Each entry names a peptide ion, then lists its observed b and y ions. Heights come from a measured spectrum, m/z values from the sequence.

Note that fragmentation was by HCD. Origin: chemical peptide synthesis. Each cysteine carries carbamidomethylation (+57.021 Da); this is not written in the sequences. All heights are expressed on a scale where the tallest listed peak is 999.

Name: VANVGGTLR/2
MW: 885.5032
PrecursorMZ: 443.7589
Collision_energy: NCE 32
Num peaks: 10
171.1128 280 b2
175.1190 180 y1
285.1557 290 b3
288.2030 20 y2
389.2507 20 y3
446.2722 120 y4
503.2936 999 y5
602.3621 280 y6
716.4050 649 y7
787.4421 330 y8

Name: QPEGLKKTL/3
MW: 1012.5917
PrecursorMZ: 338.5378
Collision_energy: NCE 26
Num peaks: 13
132.1019 200 y1
233.1496 140 y2
245.1734 30 y4^2
301.7154 50 y5^2
330.2262 999 y6^2
361.2445 160 y3
391.2320 40 b7^2
394.7475 110 y7^2
441.7558 779 b8^2
443.2738 210 y8^2
489.3395 290 y4
659.4450 50 y6
788.4876 30 y7

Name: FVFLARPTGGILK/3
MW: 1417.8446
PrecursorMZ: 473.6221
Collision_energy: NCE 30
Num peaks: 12
147.1128 180 y1
247.1441 160 b2
260.1969 130 y2
394.2125 20 b3
421.2664 10 y8^2
456.7849 120 y9^2
513.3269 180 y10^2
586.8611 999 y11^2
588.3715 50 y6
636.3953 120 y12^2
685.4243 40 y7
912.5625 30 y9

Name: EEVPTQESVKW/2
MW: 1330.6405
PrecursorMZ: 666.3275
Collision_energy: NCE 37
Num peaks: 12
205.0972 100 y1
259.0925 999 b2
333.1921 310 y2
358.1609 30 b3
432.2605 20 y3
487.7507 100 y8^2
519.2925 80 y4
648.3351 90 y5
776.3937 70 y6
877.4414 140 y7
974.4942 400 y8
1073.5626 20 y9

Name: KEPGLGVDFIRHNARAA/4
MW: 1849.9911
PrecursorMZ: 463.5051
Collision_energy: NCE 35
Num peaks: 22
258.1448 40 b2
352.5334 40 y9^3
388.2303 10 y4
390.8757 40 y10^3
398.2202 40 y7^2
412.2191 180 b4
423.8985 20 y11^3
442.9057 20 y12^3
454.7623 130 y8^2
502.2732 30 y5
525.3031 50 b5
528.2965 380 y9^2
528.7899 200 b10^2
531.9584 50 y15^3
564.3094 40 b15^3
582.3246 210 b6
585.8100 999 y10^2
635.3442 100 y11^2
639.3322 30 y6
663.8549 300 y12^2
720.3969 30 y13^2
748.9077 70 y14^2

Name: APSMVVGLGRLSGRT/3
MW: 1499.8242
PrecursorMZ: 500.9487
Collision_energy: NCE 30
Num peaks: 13
120.0655 20 y1
169.0972 90 b2
256.1292 50 b3
373.7170 10 y7^2
387.1697 20 b4
430.2591 10 y8^2
458.7698 170 y9^2
486.2381 10 b5
508.3040 340 y10^2
557.8382 350 y11^2
623.3585 320 y12^2
666.8745 999 y13^2
715.4008 110 y14^2

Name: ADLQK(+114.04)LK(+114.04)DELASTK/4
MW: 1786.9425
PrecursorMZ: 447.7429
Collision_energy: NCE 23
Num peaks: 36
147.1128 140 y1
168.0999 30 y3^2
187.0713 180 b2
203.6185 100 y4^2
248.1605 80 y2
260.1605 60 y5^2
300.1554 110 b3
324.6818 10 y6^2
335.1925 599 y3
335.6796 80 b5^2
342.5294 20 b7^3
382.1953 20 y7^2
392.2216 20 b6^2
406.2296 999 y4
423.8860 40 b9^3
428.2140 110 b4
454.2525 100 y10^3
461.5807 30 b10^3
485.2597 50 b11^3
496.9387 70 y11^3
503.2642 370 y8^2
513.2905 50 b7^2
519.3137 200 y5
534.6334 300 y12^3
559.8062 240 y9^2
570.8040 50 b8^2
572.9757 130 y13^3
635.3253 320 b9^2
648.3563 70 y6
670.3519 130 b5
680.8752 80 y10^2
691.8674 130 b10^2
727.3859 30 b11^2
744.9045 50 y11^2
763.3832 120 y7
783.4359 40 b6

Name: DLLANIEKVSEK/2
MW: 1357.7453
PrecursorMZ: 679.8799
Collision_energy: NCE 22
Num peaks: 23
147.1128 190 y1
229.1183 629 b2
276.1554 40 y2
342.2024 629 b3
363.1874 260 y3
413.2395 310 b4
462.2558 160 y4
473.7638 40 y8^2
509.2824 350 y9^2
527.2824 140 b5
565.8244 999 y10^2
590.3508 250 y5
622.3665 699 y11^2
640.3665 250 b6
719.3934 450 y6
769.4091 170 b7
832.4775 240 y7
946.5204 529 y8
996.5724 220 b9
1017.5575 679 y9
1083.6045 60 b10
1130.6416 140 y10
1212.6471 160 b11

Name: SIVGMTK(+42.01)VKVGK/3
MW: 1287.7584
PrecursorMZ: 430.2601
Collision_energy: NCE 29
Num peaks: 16
147.1128 360 y1
201.1234 729 b2
204.1343 300 y2
303.2027 260 y3
350.7394 40 y6^2
401.2633 480 y7^2
429.7413 150 b8^2
431.2976 250 y4
466.7835 250 y8^2
495.2943 999 y9^2
530.3661 400 y5
544.8284 819 y10^2
700.4716 310 y6
801.5193 539 y7
932.5598 80 y8
989.5812 270 y9

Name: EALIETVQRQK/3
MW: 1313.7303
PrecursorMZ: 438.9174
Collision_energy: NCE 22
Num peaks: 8
201.0870 20 b2
329.7034 20 y5^2
380.2272 150 y6^2
444.7485 999 y7^2
501.2906 719 y8^2
557.8326 270 y9^2
559.3311 20 y4
593.3511 30 y10^2

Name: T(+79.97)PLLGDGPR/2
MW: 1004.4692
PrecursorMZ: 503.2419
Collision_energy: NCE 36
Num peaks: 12
175.1190 110 y1
272.1717 40 y2
279.0740 20 b2
329.1932 919 y3
364.2085 10 y7^2
392.1581 20 b3
412.7349 60 y8^2
444.2201 30 y4
501.2416 410 y5
614.3256 999 y6
727.4097 340 y7
824.4625 290 y8